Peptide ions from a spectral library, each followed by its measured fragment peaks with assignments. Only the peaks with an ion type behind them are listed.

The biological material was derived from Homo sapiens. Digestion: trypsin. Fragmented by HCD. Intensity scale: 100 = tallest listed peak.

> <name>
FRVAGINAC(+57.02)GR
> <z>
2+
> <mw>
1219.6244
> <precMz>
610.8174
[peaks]
1056.531 → 9 "y10-NH3"
1046.515 → 15 "b10"
1018.521 → 10 "a10"
989.495 → 14 "b9"
961.494 → 6 "a9"
917.458 → 100 "y9"
900.433 → 2 "y9-NH3"
829.464 → 21 "b8"
818.390 → 71 "y8"
801.469 → 20 "a8"
758.427 → 21 "b7"
747.353 → 46 "y7"
690.330 → 8 "y6"
644.385 → 13 "b6"
616.392 → 9 "a6"
602.306 → 30 "p-NH3++"
601.813 → 9 "p-H2O++"
577.250 → 18 "y5"
560.221 → 8 "y5-NH3"
537.283 → 7 "y10++"
531.303 → 7 "b5"
528.769 → 15 "y10-NH3++"
474.280 → 6 "b4"
463.205 → 11 "y4"
457.253 → 4 "b4-NH3"
446.179 → 4 "y4-NH3"
415.236 → 5 "b8++"
403.243 → 6 "b3"
392.170 → 4 "y3"
386.217 → 19 "b3-NH3"
379.717 → 2 "b7++"
375.249 → 6 "a3"
375.143 → 14 "y3-NH3"
304.175 → 29 "b2"
287.149 → 90 "b2-NH3"
232.140 → 8 "y2"
232.074 → 2 "int(AC(+57.02))"
228.133 → 2 "int(IN)"
215.113 → 9 "y2-NH3"
175.118 → 21 "y1"
171.112 → 4 "int(VA)"
158.092 → 16 "y1-NH3"
143.117 → 2 "int(VA-CO)"
133.043 → 11 "C(cam) immonium"
120.081 → 35 "F immonium"
112.087 → 12 "R-NH3 immonium"
Reliability: 99%

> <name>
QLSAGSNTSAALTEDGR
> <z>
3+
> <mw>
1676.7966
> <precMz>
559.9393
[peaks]
970.447 → 5 "b11-H2O"
919.453 → 15 "y9"
901.433 → 7 "y9-H2O"
899.419 → 7 "b10-H2O"
832.414 → 39 "y8"
828.391 → 7 "b9-H2O"
814.404 → 5 "y8-H2O"
761.378 → 51 "y7"
743.366 → 9 "y7-H2O"
690.343 → 51 "y6"
640.305 → 9 "b7-H2O"
577.258 → 100 "y5"
526.260 → 5 "b6-H2O"
476.208 → 25 "y4"
372.188 → 5 "y7-H2O++"
347.168 → 15 "y3"
312.155 → 8 "b3-NH3"
242.149 → 8 "b2"
232.140 → 38 "y2"
216.098 → 5 "int(SAG)"
214.155 → 10 "a2"
175.119 → 9 "y1"
Reliability: 99%